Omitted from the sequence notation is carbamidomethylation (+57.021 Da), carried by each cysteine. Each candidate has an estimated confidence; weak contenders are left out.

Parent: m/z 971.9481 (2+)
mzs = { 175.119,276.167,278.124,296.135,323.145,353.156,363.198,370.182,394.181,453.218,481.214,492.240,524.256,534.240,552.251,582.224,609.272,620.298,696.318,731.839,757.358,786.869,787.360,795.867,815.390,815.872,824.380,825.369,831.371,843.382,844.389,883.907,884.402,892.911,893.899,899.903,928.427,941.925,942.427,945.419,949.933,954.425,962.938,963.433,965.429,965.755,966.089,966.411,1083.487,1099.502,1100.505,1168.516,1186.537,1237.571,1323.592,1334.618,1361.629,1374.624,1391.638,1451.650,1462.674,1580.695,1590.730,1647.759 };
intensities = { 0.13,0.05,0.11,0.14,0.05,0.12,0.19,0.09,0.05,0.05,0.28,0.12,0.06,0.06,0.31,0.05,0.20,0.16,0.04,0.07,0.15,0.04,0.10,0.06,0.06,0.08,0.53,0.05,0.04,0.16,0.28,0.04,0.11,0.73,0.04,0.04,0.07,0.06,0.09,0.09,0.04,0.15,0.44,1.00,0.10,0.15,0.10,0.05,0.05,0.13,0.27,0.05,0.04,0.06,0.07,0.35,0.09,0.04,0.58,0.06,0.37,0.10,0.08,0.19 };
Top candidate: SAHGQAGPHQQSHQESTR
Confidence: 99%
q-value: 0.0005
Specificity: one end was not made by the enzyme
Ion assignments: 963.433 = precursor-NH3(2+) | 892.911 = y16(2+) | 1391.638 = y12 | 824.380 = y15(2+) | 962.938 = precursor-H2O(2+) | 1462.674 = y13 | 1334.618 = y11 | 552.251 = b6 | 844.389 = y7 | 481.214 = b5 | 1100.505 = y9 | 609.272 = b7 | 1647.759 = y15 | 363.198 = y3 | 843.382 = b9 | 620.298 = y5 | 757.358 = y6 | 296.135 = b3 | 175.119 = y1 | 1099.502 = b11 | 492.240 = y4 | 353.156 = b4 | 278.124 = b3-H2O | 884.402 = y16-NH3(2+) | 787.360 = y14-NH3(2+) | 1580.695 = b15 | 815.872 = y15-NH3(2+) | 1590.730 = y14 | 928.427 = y17(2+) | 731.839 = y13(2+) | 1323.592 = b13 | 524.256 = a6 | 815.390 = a9 | 1451.650 = b14 | 534.240 = b6-H2O | 1237.571 = y10 | 795.867 = y14(2+) | 825.369 = b9-H2O | 276.167 = y2 | 1083.487 = y9-NH3 | 394.181 = int HQQ | 453.218 = a5 | 323.145 = int HGQ | 1168.516 = b12-H2O | 1186.537 = b12 | 1374.624 = y12-NH3 | 696.318 = y12(2+) | 786.869 = y14-H2O(2+) | 883.907 = y16-H2O(2+)

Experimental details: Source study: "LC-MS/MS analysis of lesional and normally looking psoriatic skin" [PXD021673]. The sample analysed here came from Homo sapiens. Experimental condition: material: healthy skin; clinical group: healthy volunteer. Protein cleavage by trypsin. Spectra from Q Exactive, fragmentation method HCD.